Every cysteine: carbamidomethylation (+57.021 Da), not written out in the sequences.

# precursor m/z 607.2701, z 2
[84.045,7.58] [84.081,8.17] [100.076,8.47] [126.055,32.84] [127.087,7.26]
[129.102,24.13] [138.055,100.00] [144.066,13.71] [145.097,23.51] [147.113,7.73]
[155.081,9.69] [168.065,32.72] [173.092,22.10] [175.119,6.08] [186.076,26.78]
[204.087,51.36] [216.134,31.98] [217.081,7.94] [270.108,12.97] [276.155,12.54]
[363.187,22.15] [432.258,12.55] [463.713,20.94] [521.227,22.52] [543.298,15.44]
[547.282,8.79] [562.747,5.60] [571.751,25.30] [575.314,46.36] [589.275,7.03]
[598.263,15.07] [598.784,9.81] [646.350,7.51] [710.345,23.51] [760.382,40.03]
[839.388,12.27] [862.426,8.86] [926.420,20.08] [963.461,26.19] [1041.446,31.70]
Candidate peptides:
- ATDSEYDREK	99%
PTMs: none | Formula: C49H76N14O22 | Precursor mass error: -0.2 ppm | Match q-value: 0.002 | Precursor neutral mass: 1212.526 Da | Cleavage: one end was not made by the enzyme | Order taken from the database: none
Labelled peaks:
- E-H2O immonium, 84.05
- K-NH3 immonium, 84.08
- y1-H2O, 129.10
- a2, 145.10
- y1, 147.11
- b2-H2O, 155.08
- b2, 173.09
- b3-H2O, 270.11
- y2, 276.16
- y3, 432.26
- y7(2+), 463.71
- y8(2+), 521.23
- y4, 547.28
- y9-H2O(2+), 562.75
- y9(2+), 571.75
- parent-H2O(2+), 598.26
- y5, 710.35
- y6, 839.39
- y7, 926.42
- y8, 1041.45

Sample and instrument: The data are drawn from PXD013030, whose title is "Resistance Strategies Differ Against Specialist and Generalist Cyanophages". The sample: organism: Synechococcus; treatment: cyanophage infection. For digestion, trypsin was used. The mass spectrometer used was Q Exactive, with HCD as the fragmentation method.